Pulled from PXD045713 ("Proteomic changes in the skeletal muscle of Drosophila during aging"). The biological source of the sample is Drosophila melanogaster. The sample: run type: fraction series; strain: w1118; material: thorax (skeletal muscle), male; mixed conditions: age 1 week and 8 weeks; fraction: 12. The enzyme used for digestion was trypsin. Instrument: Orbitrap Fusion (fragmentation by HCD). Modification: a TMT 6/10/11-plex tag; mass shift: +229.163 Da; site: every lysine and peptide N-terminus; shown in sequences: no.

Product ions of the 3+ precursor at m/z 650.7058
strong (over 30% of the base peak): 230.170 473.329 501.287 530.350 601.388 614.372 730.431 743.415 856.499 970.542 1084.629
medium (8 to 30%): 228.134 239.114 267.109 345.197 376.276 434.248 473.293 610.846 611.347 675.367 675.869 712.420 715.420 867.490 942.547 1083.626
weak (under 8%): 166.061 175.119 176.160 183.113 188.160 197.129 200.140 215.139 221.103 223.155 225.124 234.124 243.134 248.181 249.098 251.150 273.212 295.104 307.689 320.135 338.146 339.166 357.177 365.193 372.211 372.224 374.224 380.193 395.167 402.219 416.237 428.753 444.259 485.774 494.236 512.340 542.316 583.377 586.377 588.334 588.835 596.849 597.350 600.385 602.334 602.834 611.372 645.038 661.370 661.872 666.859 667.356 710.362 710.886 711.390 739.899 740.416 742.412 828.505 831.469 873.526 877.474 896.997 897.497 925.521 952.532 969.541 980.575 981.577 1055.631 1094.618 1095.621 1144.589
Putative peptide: DGVIELNIHEAGPK
Conf.: 0.99
PTMs: only the fixed ones; Formula: C81[13C]8H146N20[15N]2O26; Monoisotopic mass: 1949.0988 Da; Explained intensity: 91%; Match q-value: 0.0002; Residues the ladder does not order: none
Peak assignments: 200.140 int LN-CO | 215.139 int IE-CO | 223.155 int IH-CO | 225.124 int IE-H2O | 228.134 int LN | 230.170 cleaved tag | 239.114 int HE-CO | 243.134 int IE | 249.098 int HE-H2O | 251.150 int IH | 267.109 int HE | 320.135 int HEA-H2O | 338.146 int HEA | 339.166 int ELN-H2O | 345.197 b1 | 357.177 int ELN | 365.193 int NIH | 374.224 a2 | 376.276 y1 | 380.193 int IHE | 395.167 int HEAG | 402.219 b2 | 434.248 y6^2 | 473.293 a3 | 473.329 y2 | 494.236 int NIHE | 501.287 b3 | 512.340 y3-H2O | 530.350 y3 | 583.377 y4-H2O | 586.377 a4 | 601.388 y4 | 602.334 b9-NH3^2 | 602.834 b9-NH3^2 iso1 | 610.846 b9^2 | 611.347 b9^2 iso1 | 614.372 b4 | 645.038 precursor-NH3^3 | 666.859 b10-NH3^2 | 667.356 b10-NH3^2 iso1 | 675.367 b10^2 | 675.869 b10^2 iso1 | 710.886 b11^2 | 711.390 b11^2 iso1 | 712.420 y5-H2O | 715.420 a5 | 730.431 y5 | 743.415 b5 | 828.505 a6 | 856.499 b6 | 867.490 y6 | 942.547 a7 | 952.532 b7-H2O | 970.542 b7 | 980.575 y7 | 981.577 y7 iso1 | 1055.631 a8 | 1083.626 b8 | 1084.629 b8 iso1 | 1094.618 y8 | 1095.621 y8 iso1